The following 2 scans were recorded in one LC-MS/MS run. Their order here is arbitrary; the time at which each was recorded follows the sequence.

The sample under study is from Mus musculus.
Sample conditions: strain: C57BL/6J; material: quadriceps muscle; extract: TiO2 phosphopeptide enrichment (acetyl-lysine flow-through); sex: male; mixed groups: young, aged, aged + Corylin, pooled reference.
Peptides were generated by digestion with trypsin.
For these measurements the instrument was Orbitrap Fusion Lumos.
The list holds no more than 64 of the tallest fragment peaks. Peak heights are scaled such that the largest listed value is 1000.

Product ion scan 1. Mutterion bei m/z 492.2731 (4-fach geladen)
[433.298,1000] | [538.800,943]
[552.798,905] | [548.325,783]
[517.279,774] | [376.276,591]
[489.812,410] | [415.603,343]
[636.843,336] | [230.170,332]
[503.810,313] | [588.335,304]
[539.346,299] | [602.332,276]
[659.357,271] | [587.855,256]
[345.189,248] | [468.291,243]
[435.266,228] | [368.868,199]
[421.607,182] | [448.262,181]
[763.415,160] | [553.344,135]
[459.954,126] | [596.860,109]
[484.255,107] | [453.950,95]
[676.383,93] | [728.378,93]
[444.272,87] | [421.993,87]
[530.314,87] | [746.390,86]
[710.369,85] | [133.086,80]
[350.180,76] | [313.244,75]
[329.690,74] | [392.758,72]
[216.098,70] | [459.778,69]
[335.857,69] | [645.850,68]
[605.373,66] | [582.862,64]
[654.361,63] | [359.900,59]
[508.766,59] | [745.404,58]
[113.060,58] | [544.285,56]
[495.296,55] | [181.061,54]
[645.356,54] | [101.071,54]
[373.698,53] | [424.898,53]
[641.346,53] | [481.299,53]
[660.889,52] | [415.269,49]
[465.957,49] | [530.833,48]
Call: (+229.16)-RS(+79.97)RPLNAVSQDGK(+229.16)
Reliability: 99%
Competing matches: none in contention
Interpreted peaks: imm Q 101.07, SQ internal 216.10, tag ion 230.17, y4-18^2 329.69, b6^3 345.19, b7^3 368.87, y5-17^2 373.70, y1 376.28, y2 433.30, b6-98^2 468.29, PLNAV internal 495.30, b7-98^2 503.81, b6-17^2 508.77, b6^2 517.28, y3-18 530.31, b7-17^2 544.29, y3 548.33, b7^2 552.80, b8-98^2 553.34, b9-98^2 596.86, b8^2 602.33, b9-18^2 636.84, b9^2 645.85, y4-17 659.36, b10-98^2 660.89, y4 676.38, y5-18 745.40, y5-17 746.39, y5 763.42
Eluted at 26.6 min

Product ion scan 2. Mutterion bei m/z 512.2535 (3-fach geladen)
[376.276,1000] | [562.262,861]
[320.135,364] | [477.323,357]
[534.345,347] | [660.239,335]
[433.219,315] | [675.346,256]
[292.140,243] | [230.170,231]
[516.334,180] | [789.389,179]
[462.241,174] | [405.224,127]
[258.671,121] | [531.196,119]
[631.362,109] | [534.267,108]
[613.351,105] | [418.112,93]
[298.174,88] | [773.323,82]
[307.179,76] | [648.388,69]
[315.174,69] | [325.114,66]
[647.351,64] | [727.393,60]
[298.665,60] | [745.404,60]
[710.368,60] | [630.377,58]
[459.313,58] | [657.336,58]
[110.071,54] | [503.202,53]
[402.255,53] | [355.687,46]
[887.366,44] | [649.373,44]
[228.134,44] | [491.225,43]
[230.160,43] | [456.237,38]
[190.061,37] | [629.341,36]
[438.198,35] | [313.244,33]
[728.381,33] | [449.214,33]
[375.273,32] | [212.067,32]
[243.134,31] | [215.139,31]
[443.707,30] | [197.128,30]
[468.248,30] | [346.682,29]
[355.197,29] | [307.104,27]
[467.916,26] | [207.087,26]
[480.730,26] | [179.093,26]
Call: (+42.01)-AS(+79.97)HLELNNGTK(+229.16)
Reliability: 99%
Competing matches: none in contention
Interpreted peaks: imm H 110.07, LE-28 internal 215.14, LN internal 228.13, y2-18^2 230.16, tag ion 230.17, LE internal 243.13, y3-18^2 258.67, b3-98 320.14, y1 376.28, b3 418.11, b4-98 433.22, y2-18 459.31, y2 477.32, b9-98^2 480.73, a4 503.20, y3-18 516.33, b4 531.20, y3 534.35, b5-98 562.26, y4-18 630.38, y4-17 631.36, y4 648.39, b5 660.24, b6-98 675.35, y5-17 745.40, b6 773.32, b7-98 789.39, b7 887.37
Eluted at 40.7 min